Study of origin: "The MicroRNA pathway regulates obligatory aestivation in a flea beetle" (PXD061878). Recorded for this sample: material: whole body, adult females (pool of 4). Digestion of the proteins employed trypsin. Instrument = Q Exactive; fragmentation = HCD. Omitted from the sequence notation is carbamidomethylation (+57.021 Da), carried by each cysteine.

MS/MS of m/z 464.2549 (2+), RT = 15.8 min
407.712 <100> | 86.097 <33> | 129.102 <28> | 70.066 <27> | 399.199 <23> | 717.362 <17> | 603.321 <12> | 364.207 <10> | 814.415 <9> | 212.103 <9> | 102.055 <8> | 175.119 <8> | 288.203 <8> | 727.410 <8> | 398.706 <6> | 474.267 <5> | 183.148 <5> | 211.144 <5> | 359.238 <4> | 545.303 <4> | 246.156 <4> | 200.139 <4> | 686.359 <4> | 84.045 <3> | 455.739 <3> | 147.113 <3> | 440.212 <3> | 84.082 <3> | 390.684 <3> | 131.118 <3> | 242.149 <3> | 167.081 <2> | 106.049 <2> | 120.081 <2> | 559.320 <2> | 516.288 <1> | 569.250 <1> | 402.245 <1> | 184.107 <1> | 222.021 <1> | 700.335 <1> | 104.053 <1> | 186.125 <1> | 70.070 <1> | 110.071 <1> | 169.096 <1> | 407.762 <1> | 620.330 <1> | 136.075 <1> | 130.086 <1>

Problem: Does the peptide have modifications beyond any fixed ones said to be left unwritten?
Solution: No, there is none to report.

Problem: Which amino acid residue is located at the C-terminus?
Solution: R (arginine).

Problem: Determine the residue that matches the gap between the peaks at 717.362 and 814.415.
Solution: The gap equals 97.053 and corresponds to proline (P), which has a residue mass of 97.053.

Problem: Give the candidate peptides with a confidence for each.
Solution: IPNSNNIR
Confidence: firm

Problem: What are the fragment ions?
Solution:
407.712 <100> y7++ | 86.097 <33> L/I immonium | 129.102 <28> ? | 70.066 <27> P immonium | 399.199 <23> y7-NH3++ | 717.362 <17> y6 | 603.321 <12> y5 | 364.207 <10> ? | 814.415 <9> y7 | 212.103 <9> int(PN) | 102.055 <8> ? | 175.119 <8> y1 | 288.203 <8> y2 | 727.410 <8> ? | 398.706 <6> y7-H2O++ | 474.267 <5> ? | 183.148 <5> a2 | 211.144 <5> b2 | 359.238 <4> ? | 545.303 <4> ? | 246.156 <4> ? | 200.139 <4> ? | 686.359 <4> ? | 84.045 <3> ? | 455.739 <3> prec-NH3++ | 147.113 <3> ? | 440.212 <3> ? | 84.082 <3> ? | 390.684 <3> ? | 131.118 <3> ? | 242.149 <3> ? | 167.081 <2> ? | 106.049 <2> ? | 120.081 <2> ? | 559.320 <2> ? | 516.288 <1> y4 | 569.250 <1> ? | 402.245 <1> y3 | 184.107 <1> int(PN-CO) | 222.021 <1> ? | 700.335 <1> y6-NH3 | 104.053 <1> ? | 186.125 <1> ? | 70.070 <1> ? | 110.071 <1> ? | 169.096 <1> ? | 407.762 <1> ? | 620.330 <1> ? | 136.075 <1> ? | 130.086 <1> ?

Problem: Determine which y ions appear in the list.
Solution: y1, y2, y3, y4, y5, y6 and y7.

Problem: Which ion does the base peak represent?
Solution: m/z 407.712 represents y7++, namely the last 7 residues (PNSNNIR), charge 2+.

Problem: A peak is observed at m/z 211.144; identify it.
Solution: m/z 211.144 represents b2, namely the first 2 residues (IP), charge 1+.